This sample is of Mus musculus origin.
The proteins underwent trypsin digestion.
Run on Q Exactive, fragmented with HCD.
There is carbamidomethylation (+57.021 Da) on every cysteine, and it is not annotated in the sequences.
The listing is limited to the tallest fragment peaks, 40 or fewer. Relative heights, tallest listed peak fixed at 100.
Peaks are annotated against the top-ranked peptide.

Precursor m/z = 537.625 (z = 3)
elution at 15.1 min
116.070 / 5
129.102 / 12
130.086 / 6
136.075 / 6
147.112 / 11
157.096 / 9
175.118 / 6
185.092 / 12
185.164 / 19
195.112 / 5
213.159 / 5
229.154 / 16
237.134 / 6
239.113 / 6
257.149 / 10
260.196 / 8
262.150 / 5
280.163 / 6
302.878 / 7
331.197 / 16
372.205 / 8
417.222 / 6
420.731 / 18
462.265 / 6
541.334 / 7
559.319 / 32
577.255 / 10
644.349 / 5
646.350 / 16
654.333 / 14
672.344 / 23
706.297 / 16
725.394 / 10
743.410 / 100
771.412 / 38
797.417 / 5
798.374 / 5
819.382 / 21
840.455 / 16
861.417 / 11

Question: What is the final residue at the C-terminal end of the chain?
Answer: Arginine, R.

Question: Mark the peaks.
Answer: 175.118 [y1], 262.150 [y2], 462.265 [y4], 559.319 [y5], 280.163 [y5++], 646.350 [y6], 372.205 [y7++], 840.455 [y8], 420.731 [y8++], 417.222 [b3], 672.344 [b6], 771.412 [b7], 725.394 [y7-H2O], 654.333 [b6-H2O], 644.349 [a6], 157.096 [int. PS-CO], 185.092 [int. PS], 195.112 [int. PP], 136.075 [imm(Y)]

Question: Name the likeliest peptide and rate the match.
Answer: YPRPASVPPSPSLSR
Est. probability: 0.99